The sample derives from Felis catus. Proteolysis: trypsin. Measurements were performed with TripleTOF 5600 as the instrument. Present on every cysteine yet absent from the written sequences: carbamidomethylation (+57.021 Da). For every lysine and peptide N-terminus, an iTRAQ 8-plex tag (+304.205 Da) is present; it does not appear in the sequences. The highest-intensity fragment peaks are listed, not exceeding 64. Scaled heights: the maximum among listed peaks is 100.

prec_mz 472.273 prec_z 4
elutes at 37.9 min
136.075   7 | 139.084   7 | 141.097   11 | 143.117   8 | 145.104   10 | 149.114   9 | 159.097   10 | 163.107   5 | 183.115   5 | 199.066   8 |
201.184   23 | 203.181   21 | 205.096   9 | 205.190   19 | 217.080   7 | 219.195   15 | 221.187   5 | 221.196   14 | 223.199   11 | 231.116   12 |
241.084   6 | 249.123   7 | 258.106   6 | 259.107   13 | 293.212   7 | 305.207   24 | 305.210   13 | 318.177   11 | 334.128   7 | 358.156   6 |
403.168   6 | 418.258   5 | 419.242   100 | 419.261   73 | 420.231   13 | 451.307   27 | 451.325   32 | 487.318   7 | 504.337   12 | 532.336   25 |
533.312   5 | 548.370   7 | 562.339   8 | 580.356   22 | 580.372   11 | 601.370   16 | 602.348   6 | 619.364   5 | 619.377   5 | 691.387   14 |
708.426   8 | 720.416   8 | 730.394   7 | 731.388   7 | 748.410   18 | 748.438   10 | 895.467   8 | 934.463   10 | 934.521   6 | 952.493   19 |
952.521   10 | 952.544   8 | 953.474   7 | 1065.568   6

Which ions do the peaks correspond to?
451.325 is y1+, 580.356 is y2+, 708.426 is y3+, 419.261 is b1+, 532.336 is b2+, 619.377 is b3+, 748.410 is b4+, 895.467 is b5+, 952.493 is b6+, 1065.568 is b7+, 562.339 is y2-H2O+, 691.387 is y3-NH3+, 601.370 is b3-H2O+, 602.348 is b3-NH3+, 730.394 is b4-H2O+, 731.388 is b4-NH3+, 504.337 is a2+, 720.416 is a4+, 318.177 is internal-FGL, 305.210 is tag ion

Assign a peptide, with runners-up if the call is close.
NLSEFGLIQEK
Probability: 99%
Other candidates: -

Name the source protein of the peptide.
Acyl-CoA dehydrogenase family member 9 (ACAD9, A0ABI7WV24), residues 335 to 345.